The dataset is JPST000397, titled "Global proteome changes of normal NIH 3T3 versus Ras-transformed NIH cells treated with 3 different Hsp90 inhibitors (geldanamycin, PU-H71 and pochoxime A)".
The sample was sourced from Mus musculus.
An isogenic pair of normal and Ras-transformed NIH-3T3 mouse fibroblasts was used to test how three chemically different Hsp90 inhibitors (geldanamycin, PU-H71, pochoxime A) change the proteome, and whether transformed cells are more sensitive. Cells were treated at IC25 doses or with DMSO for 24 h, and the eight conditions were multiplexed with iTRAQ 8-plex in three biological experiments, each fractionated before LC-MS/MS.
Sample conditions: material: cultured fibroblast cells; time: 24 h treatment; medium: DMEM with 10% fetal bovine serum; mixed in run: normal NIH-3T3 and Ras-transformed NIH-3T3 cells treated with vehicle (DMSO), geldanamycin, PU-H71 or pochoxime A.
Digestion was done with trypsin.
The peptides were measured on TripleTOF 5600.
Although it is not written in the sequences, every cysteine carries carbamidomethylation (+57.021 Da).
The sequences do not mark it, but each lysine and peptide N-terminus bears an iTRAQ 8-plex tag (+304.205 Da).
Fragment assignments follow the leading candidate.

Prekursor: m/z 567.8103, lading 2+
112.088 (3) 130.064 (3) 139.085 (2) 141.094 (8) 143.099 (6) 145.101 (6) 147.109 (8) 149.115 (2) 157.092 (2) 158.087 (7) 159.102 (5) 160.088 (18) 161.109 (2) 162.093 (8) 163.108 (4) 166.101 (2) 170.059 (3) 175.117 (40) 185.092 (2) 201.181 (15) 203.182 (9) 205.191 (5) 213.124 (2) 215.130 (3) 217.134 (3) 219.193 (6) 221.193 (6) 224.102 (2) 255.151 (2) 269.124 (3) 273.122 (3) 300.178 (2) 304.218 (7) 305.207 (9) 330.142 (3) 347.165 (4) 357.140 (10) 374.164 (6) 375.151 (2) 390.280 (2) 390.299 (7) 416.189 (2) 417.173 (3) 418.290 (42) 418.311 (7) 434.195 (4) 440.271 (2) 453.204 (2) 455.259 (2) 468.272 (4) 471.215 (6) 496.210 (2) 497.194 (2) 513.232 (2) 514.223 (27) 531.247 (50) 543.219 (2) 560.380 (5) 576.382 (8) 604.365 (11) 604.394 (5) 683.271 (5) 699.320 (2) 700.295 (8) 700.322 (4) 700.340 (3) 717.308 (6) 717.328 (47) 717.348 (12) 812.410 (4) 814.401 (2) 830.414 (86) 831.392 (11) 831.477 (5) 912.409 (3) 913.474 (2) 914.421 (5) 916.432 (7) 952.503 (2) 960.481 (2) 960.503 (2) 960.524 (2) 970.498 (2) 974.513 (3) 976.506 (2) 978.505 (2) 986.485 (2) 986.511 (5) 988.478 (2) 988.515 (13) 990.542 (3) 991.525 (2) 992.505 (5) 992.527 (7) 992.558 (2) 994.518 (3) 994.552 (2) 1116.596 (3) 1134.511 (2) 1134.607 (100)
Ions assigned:
- 175.117: y(1) +R
- 347.165: y(3) +GD
- 434.195: y(4) +S
- 531.247: y(5) +P
- 717.328: y(6) +W
- 418.290: b(1) +L
- 604.365: b(2) +W
- 960.503: b(6)
- 273.122: y(2)-NH3
- 330.142: y(3)-NH3
- 416.189: y(4)-H2O
- 417.173: y(4)-NH3
- 513.232: y(5)-H2O
- 514.223: y(5)-NH3
- 699.320: y(6)-H2O
- 700.295: y(6)-NH3
- 390.299: a(1)
- 576.382: a(2)
- 1134.607: p
- 357.140: PSGD internal
- 112.088: imm R-NH3
Leading candidate: LWPSGDR
Posterior probability: 95%
Also possible: none
Modified residues: only the fixed ones
Elemental formula: C44[13C]7H79N14[15N]O14
Error: -6.7 ppm
Cleavages seen: 5 of 6
Protein match: Bifunctional phosphoribosylaminoimidazole carboxylase/phosphoribosylaminoimidazole succinocarboxamide synthetase (Paics, Q9DCL9)
Residues: 216-222
Species: Mus musculus
Residues whose order the peaks leave open: G5-D6